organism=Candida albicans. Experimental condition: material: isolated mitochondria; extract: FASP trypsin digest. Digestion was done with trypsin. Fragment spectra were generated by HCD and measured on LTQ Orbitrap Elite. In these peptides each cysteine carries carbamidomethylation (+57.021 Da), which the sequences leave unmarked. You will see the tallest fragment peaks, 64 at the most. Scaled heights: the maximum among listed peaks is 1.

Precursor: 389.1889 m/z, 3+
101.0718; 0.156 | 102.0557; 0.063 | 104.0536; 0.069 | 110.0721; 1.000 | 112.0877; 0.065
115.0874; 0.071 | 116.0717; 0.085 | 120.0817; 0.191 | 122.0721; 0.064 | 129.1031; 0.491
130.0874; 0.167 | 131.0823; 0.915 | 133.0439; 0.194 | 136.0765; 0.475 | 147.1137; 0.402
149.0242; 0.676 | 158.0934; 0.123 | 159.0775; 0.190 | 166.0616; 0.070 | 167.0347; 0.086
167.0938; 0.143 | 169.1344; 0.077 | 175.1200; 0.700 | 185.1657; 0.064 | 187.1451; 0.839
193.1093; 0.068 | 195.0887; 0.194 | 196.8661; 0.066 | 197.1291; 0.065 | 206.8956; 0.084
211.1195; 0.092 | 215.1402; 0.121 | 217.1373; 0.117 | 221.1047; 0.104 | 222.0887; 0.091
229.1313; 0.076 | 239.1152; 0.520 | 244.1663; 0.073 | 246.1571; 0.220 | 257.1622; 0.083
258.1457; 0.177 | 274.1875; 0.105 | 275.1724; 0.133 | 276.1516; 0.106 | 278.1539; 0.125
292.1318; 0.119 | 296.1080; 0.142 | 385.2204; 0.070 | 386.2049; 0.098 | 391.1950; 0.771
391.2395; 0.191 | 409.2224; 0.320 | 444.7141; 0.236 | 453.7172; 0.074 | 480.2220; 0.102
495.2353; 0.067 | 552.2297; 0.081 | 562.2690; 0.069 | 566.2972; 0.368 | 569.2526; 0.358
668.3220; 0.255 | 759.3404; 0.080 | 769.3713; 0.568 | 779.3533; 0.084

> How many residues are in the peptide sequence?
It contains 10 residues.

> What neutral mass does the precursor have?
1164.545 Da, which is the difference m/z − 1.00728 multiplied by 3.

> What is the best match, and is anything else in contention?
SATHTVCYAR (99%)

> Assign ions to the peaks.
{"immonium H": 110.0721, "immonium R-NH3": 112.0877, "a2": 131.0823, "immonium C(cam)": 133.0439, "immonium Y": 136.0765, "y1-NH3": 158.0934, "b2": 159.0775, "y1": 175.1200, "int(TH-CO)": 211.1195, "int(TH-H2O)": 221.1047, "y2-NH3": 229.1313, "int(TH)": 239.1152, "y2": 246.1571, "y3": 409.2224, "y7-H2O²⁺": 444.7141, "y7²⁺": 453.7172, "b5-H2O": 480.2220, "y8-H2O²⁺": 495.2353, "y4-NH3": 552.2297, "y4": 569.2526, "y5": 668.3220, "y6": 769.3713}

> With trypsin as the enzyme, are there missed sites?
There are none.